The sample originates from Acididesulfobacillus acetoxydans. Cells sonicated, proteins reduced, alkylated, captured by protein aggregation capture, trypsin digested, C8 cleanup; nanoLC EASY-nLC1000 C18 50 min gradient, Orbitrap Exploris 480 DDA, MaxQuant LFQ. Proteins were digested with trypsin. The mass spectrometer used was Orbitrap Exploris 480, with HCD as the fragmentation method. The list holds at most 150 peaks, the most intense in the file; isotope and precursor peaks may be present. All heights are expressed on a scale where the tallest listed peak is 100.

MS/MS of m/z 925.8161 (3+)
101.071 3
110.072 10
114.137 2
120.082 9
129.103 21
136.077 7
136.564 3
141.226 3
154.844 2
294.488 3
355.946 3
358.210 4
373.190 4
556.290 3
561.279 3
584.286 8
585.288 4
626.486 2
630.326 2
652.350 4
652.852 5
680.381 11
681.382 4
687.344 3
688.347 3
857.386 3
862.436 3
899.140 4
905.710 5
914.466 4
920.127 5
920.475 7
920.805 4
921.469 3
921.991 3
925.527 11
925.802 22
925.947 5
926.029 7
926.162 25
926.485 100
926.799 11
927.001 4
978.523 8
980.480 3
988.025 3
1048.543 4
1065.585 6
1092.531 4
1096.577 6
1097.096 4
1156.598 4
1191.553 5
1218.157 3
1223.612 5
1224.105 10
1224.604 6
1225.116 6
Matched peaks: y3+ +PNK 358.210, y6+ +PPQ 680.381, y9+ +LNA 978.523, y20++ 1096.577, b5+ 584.286, b10+ 1065.585, b12++ +HT 652.350, b19++ 1048.543, y1-H2O+ 129.103, y21-NH3++ 1156.598, a5+ 556.290, prec-NH3+++ 920.127, immonium Q 101.071, immonium H 110.072, immonium F 120.082, immonium Y 136.077, b5+ iso1 585.288, b12++ iso1 652.852, y6+ iso1 681.382
First choice: GFELHPIGTIHTPYFSLNAPPQPNK
P(correct): 90%
Modifications: none
Formula: C130H191N33O35
Monoisotopic mass: 2774.4180 Da
Precursor error: +3.0 ppm
Bond coverage: 6 of 24
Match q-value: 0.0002
Source protein: Uncharacterized domain UPF0066, YaeB-like domain (DEACI_1298, A0A8S0Y2D2)
Position in protein: 2-26
Protein's organism: Acididesulfobacillus acetoxydans
Stretches of unproven order: G1-H5, P6-I10, H11-T12, P13-S16, L17-A19, P20-Q22, P23-K25